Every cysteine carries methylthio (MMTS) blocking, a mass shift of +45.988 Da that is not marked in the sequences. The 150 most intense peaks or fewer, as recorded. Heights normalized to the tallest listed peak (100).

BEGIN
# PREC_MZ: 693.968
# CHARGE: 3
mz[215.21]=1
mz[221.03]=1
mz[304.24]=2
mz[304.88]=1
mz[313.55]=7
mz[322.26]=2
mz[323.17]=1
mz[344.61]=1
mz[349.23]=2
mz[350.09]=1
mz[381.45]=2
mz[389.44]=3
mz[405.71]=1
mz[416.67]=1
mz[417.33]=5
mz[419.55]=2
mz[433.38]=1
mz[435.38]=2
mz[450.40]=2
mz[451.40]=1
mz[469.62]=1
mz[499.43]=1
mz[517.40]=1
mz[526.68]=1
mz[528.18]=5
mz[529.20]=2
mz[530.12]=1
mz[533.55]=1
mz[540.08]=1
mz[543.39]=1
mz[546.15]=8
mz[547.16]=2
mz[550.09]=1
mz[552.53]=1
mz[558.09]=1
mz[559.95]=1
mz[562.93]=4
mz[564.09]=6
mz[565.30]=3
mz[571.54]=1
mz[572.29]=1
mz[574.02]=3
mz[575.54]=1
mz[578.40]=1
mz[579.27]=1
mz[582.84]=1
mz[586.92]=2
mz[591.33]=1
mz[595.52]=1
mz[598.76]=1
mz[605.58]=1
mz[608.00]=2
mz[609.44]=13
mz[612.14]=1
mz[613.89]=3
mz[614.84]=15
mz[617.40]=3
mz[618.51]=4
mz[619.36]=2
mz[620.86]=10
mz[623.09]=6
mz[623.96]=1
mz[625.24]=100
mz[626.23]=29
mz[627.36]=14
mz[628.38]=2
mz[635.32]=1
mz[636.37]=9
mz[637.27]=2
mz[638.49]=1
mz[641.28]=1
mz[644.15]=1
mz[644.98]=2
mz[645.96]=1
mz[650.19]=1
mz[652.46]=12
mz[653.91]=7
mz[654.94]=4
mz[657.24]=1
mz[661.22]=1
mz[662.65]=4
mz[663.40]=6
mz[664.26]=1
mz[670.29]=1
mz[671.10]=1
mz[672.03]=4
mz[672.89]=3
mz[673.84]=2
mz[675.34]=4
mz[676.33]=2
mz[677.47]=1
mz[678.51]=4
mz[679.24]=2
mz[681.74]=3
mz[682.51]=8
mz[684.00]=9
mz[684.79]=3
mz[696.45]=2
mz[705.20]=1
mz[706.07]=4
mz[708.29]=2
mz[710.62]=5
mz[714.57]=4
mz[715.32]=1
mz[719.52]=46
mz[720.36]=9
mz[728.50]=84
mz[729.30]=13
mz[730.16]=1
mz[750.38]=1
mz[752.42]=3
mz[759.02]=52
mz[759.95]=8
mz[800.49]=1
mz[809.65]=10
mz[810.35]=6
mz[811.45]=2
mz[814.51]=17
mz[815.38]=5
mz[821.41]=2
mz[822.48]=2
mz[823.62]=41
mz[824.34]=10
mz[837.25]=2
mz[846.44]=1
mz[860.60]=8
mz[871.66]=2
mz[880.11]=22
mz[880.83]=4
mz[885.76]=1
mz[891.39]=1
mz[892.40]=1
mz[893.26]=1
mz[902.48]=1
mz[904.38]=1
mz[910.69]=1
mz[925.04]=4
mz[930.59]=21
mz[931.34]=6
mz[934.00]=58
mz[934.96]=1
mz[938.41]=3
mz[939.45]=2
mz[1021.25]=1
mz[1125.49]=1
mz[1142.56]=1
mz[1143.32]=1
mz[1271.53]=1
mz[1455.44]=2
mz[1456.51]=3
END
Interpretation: CATIEPGHTWELAPFCGR
P(correct): 99%
PTMs: only the fixed ones | Chemical formula: C90H134N24O25S4 | Calculated monoisotopic mass: 2078.8835 Da | Matched intensity: 57% | Bond coverage: 10 of 17 | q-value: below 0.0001 | Protein: Single domain-containing protein (BEMITA_LOCUS2904, A0A9P0F0C3) | Species: Bemisia tabaci | Neutral mass: 2078.882 Da | Order not shown by the fragments: C1-A2, H8-E11, L12-A13, F15-C16, G17-R18
Assigned peaks: y4 (528.18) | y5 (625.24) | y7 (809.65) | y11++ (681.74) | y12++ (710.62) | y13++ (759.02) | y14++ (823.62) | y15++ (880.11) | y16++ (930.59) | y16+++ (620.86) | b3 (322.26) | b5 (564.09) | b11++ (636.37) | b13 (1455.44) | b13++ (728.50) | b16++ (925.04) | y14-H2O++ (814.51) | y16-H2O+++ (614.84) | b5-H2O (546.15) | b8-H2O (837.25) | b12-H2O++ (684.00) | b13-H2O++ (719.52) | y4 isotope (529.20) | b5-H2O isotope (547.16) | y5 isotope (626.23)

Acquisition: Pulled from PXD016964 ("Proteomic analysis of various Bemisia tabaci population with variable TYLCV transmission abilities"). The sample analysed here came from Bemisia tabaci. The enzyme used for digestion was trypsin. Spectra from LTQ Orbitrap Velos. Fragments were measured at unit resolution, so match them within 0.5 m/z.